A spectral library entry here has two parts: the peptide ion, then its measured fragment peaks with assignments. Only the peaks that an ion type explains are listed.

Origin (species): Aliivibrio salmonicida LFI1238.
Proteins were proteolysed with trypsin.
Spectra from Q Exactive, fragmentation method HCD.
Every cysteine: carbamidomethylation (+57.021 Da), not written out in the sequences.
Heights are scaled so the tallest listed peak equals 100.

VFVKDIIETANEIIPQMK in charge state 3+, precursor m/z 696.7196
147.11;13% (y1)
215.14;7% (internal IE-CO)
219.15;24% (a2)
226.08;8% (internal NE-H2O)
226.12;36% (internal PQ)
243.13;6% (internal IE)
244.09;19% (internal NE)
247.14;21% (b2)
278.15;17% (y2)
315.13;11% (internal ANE)
357.16;12% (internal PQM)
357.18;7% (internal NEI)
389.18;6% (y3-NH3)
428.21;5% (internal ANEI)
503.26;100% (y4)
589.33;7% (b5)
616.35;24% (y5)
702.42;15% (b6)
729.43;13% (y6)
815.50;10% (b7)
858.47;5% (y7)
944.54;7% (b8)
972.52;7% (y8)
Estimated probability: 0.99

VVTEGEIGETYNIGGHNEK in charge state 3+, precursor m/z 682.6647
147.11;8% (y1)
159.08;10% (internal EG-CO)
171.15;100% (a2)
187.07;26% (internal EG)
199.14;42% (b2)
201.12;5% (internal VT)
203.10;26% (internal TE-CO)
213.09;6% (internal TE-H2O)
215.14;8% (internal EI-CO)
231.10;32% (internal TE)
243.13;7% (internal EI)
252.11;6% (internal HN)
270.11;7% (internal TEG-H2O)
288.12;20% (internal TEG)
298.10;6% (internal EGE-H2O)
300.16;13% (internal GEI)
300.19;6% (b3)
316.11;9% (internal EGE)
390.20;11% (y3)
417.16;22% (internal TEGE)
527.26;8% (y4)
584.28;11% (y5)
641.30;57% (y6)
659.81;8% (y12++)
716.35;8% (y13++)
754.39;14% (y7)
809.38;12% (y15++)
868.43;22% (y8)
924.43;6% (y17++)
1031.49;16% (y9)
1132.54;18% (y10)
1261.58;7% (y11)
1301.58;8% (y12-NH3)
1318.60;32% (y12)
1431.69;8% (y13)
Estimated probability: 0.99

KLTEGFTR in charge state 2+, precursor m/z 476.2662
74.06;2% (immonium T)
84.08;100% (immonium K-NH3)
86.10;13% (immonium L/I)
101.11;12% (a1)
112.09;3% (immonium R-NH3)
120.08;1% (immonium F)
157.11;2% (y1-H2O)
158.09;3% (y1-NH3)
175.12;9% (y1)
214.19;2% (a2)
224.18;5% (b2-H2O)
225.16;4% (b2-NH3)
242.19;7% (b2)
259.14;2% (y2-NH3)
467.26;3% (parent-H2O++)
467.75;4% (parent-NH3++)
480.26;10% (y4)
609.30;5% (y5)
710.35;22% (y6)
823.43;9% (y7)
Estimated probability: 0.99

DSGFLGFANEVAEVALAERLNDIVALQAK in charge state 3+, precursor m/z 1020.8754
218.15;28% (y2)
242.08;100% (b3-H2O)
244.09;12% (internal NE)
260.09;62% (b3)
292.13;38% (internal SGF)
313.19;14% (internal ALQ)
318.18;18% (internal GFL)
328.20;20% (y3-H2O)
329.18;24% (y3-NH3)
343.16;14% (internal NEV)
346.21;31% (y3)
379.16;83% (a4)
389.15;12% (b4-H2O)
407.16;71% (b4)
459.29;31% (y4)
492.24;12% (a5)
520.24;17% (b5)
530.33;44% (y5)
577.26;14% (b6)
629.40;18% (y6)
742.48;28% (y7)
962.55;27% (y18++)
1012.08;24% (y19++)
1076.60;13% (y20++)
1133.62;33% (y21++)
1169.14;44% (y22++)
1169.64;68% (y22++ M+1)
1242.68;21% (y23++)
1271.19;85% (y24++)
1327.73;27% (y25++)
1440.82;12% (y13)
1624.94;16% (y15)
Estimated probability: 0.99

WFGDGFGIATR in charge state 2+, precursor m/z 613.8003
86.10;87% (immonium L/I)
120.08;45% (immonium F)
159.09;100% (immonium W)
175.12;33% (y1)
306.16;50% (a2)
347.20;15% (y3)
517.31;27% (y5)
664.38;9% (y6)
721.40;39% (y7)
836.43;8% (y8)
893.45;51% (y9)
1040.51;13% (y10)
Estimated probability: 0.99